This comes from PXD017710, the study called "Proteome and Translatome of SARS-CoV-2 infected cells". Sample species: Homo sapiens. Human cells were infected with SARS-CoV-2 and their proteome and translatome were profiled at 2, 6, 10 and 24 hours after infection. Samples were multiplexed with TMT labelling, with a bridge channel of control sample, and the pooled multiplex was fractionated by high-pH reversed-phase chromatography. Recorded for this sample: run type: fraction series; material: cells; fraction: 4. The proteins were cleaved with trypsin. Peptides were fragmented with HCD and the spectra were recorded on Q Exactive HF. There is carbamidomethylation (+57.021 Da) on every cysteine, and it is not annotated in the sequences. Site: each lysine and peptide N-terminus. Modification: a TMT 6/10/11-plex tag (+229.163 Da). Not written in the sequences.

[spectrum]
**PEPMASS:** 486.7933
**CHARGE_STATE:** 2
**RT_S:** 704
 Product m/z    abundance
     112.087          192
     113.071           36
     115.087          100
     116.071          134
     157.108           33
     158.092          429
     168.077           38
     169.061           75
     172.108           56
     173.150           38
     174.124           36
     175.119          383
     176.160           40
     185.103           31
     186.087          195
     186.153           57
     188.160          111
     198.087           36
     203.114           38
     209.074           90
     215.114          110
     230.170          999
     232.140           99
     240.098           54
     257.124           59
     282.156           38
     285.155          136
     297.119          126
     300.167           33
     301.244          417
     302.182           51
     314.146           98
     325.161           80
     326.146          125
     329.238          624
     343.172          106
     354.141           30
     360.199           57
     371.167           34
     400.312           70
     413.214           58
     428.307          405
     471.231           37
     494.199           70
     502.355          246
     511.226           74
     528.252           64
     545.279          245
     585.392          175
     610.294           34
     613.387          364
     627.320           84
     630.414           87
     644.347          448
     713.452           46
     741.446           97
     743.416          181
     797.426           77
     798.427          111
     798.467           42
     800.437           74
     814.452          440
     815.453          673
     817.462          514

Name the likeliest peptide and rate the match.
VVGQQGR (98%)

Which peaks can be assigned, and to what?
175.119 is y1 | 232.140 is y2 | 360.199 is y3 | 545.279 is y5 | 644.347 is y6 | 329.238 is b1 | 428.307 is b2 | 613.387 is b4 | 741.446 is b5 | 798.467 is b6 | 157.108 is y1-H2O | 158.092 is y1-NH3 | 215.114 is y2-NH3 | 343.172 is y3-NH3 | 471.231 is y4-NH3 | 528.252 is y5-NH3 | 627.320 is y6-NH3 | 301.244 is a1 | 400.312 is a2 | 585.392 is a4 | 713.452 is a5 | 186.087 is internal-GQ | 257.124 is internal-QQ | 285.155 is internal-VGQ | 314.146 is internal-GQQ | 371.167 is internal-GQQG | 413.214 is internal-VGQQ | 112.087 is Imm-R-NH3 | 230.170 is whole tag

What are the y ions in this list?
y1, y2, y3, y5 and y6.

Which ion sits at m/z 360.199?
Ion: y3. m/z: 360.199. Corresponds to the last 3 residues (QGR), charge 1+.

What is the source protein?
Tripeptidyl-peptidase 1 (TPP1, O14773), residues 260 to 266.

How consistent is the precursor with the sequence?
The deviation from the calculated m/z of 486.7930 is +0.5 ppm.